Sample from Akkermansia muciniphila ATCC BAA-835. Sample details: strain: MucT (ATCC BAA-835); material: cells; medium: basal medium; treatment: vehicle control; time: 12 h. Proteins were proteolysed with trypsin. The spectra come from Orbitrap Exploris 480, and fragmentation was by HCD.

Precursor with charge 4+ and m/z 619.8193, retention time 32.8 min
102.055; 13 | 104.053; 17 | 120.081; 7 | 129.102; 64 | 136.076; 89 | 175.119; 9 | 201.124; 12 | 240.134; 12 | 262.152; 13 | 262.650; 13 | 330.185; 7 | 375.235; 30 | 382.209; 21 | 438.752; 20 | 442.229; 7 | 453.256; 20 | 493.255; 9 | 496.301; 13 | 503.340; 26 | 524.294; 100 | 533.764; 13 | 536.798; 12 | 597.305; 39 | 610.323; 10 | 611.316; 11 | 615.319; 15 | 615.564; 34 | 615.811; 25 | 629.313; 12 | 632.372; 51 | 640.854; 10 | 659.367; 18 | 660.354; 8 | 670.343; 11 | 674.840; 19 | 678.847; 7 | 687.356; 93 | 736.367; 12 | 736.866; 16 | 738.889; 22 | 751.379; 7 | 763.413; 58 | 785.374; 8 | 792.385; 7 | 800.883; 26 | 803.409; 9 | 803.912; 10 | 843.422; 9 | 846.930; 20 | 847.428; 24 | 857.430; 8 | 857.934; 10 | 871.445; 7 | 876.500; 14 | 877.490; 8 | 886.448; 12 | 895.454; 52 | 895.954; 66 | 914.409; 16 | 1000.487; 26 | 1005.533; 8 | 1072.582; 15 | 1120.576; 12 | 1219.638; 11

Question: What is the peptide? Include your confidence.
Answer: RPAQAYPSEKEVDEIMEKISR, confident

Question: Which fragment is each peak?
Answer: [(102.055, "imm(E)"), (104.053, "imm(M)"), (136.076, "imm(Y)"), (175.119, "y(1)"), (201.124, "internal-IS"), (262.152, "y(2)"), (262.650, "b(5)^2"), (375.235, "y(3)"), (382.209, "y(6)^2"), (438.752, "y(7)^2"), (442.229, "internal-PSEK"), (453.256, "b(4)"), (496.301, "a(5)"), (524.294, "b(5)"), (597.305, "y(15)^3"), (610.323, "y(10)^2"), (615.319, "prec-H2O^4"), (615.564, "prec-NH3^4"), (615.811, "prec-NH3^4+i"), (629.313, "b(11)^2"), (632.372, "y(5)"), (659.367, "a(6)"), (670.343, "internal-PSEKEV"), (674.840, "y(11)^2"), (678.847, "b(12)^2"), (687.356, "b(6)"), (736.367, "b(13)^2"), (736.866, "b(13)^2+i"), (738.889, "y(12)^2"), (763.413, "y(6)"), (800.883, "b(14)^2"), (803.409, "y(13)^2"), (803.912, "y(13)^2+i"), (846.930, "y(14)^2"), (847.428, "y(14)^2+i"), (857.430, "b(15)^2"), (857.934, "b(15)^2+i"), (871.445, "b(8)"), (876.500, "y(7)"), (886.448, "y(15)-H2O^2"), (895.454, "y(15)^2"), (895.954, "y(15)^2+i"), (1000.487, "b(9)"), (1005.533, "y(8)"), (1120.576, "y(9)"), (1219.638, "y(10)")]